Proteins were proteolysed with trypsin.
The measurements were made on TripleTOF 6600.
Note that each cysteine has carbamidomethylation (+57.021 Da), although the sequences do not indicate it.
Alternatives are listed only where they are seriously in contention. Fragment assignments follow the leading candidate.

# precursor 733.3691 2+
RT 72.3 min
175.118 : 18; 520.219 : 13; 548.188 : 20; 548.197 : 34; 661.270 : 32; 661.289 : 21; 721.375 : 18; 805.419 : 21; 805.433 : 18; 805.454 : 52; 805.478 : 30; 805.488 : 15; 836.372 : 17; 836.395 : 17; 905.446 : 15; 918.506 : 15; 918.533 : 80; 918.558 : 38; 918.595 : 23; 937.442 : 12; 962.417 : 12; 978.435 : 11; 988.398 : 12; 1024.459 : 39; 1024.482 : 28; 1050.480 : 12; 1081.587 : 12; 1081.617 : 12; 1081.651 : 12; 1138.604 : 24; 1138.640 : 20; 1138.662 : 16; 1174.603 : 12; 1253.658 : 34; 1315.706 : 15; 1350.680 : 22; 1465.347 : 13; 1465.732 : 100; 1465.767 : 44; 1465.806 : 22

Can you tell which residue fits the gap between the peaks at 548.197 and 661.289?
Delta = 113.092; match: leucine or isoleucine (L/I) (residue mass 113.084).

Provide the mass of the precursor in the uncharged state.
1464.724 Da, where the mass equals 2 times (m/z − 1.00728).

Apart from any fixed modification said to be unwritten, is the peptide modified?
None to report.

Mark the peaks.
[(175.12, "y1 +R"), (805.45, "y6"), (918.53, "y7 +I"), (1081.62, "y8 +Y"), (1138.64, "y9 +G"), (1253.66, "y10 +D"), (1350.68, "y11 +P"), (548.20, "b5"), (661.29, "b6 +I"), (1050.48, "b9 +FEL"), (1465.73, "precursor")]

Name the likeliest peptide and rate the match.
{"DPDGYIFELIQR": "99%"}

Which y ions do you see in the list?
y1, y6, y7, y8, y9, y10 and y11.

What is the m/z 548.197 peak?
m/z 548.197 = b5; the first 5 residues (DPDGY), charge 1+.

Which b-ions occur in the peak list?
b5, b6 and b9.

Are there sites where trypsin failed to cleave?
It has none.